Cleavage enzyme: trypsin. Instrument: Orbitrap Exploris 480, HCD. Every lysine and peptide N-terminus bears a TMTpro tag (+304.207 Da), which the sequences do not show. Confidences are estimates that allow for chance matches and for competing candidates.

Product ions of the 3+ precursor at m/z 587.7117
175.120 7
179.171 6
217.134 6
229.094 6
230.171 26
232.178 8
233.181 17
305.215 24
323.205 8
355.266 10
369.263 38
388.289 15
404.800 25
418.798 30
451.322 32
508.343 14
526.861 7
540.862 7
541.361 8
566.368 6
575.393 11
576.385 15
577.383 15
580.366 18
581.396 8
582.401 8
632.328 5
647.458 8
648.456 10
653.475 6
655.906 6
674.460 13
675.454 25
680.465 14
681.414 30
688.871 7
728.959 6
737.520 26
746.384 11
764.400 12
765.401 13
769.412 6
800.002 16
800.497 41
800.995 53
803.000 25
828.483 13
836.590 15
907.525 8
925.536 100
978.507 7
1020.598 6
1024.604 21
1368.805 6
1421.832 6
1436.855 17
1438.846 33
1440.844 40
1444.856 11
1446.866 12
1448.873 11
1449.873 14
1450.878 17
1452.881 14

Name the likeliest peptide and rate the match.
KVPFTEK (very strong)

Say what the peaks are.
305.215 (cleaved tag), 369.263 (b1++), 418.798 (b2++), 451.322 (y1), 540.862 (b4++), 541.361 (b4++ M+1), 580.366 (y2), 655.906 (b6++), 681.414 (y3), 737.520 (b1), 828.483 (y4), 836.590 (b2), 907.525 (y5-H2O), 925.536 (y5), 1024.604 (y6)

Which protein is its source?
X-ray repair cross-complementing protein 6 (Xrcc6, P23475), residues 443 to 449.

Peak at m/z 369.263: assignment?
That peak, m/z 369.263, is b1++: the first residue (K), charge 2+.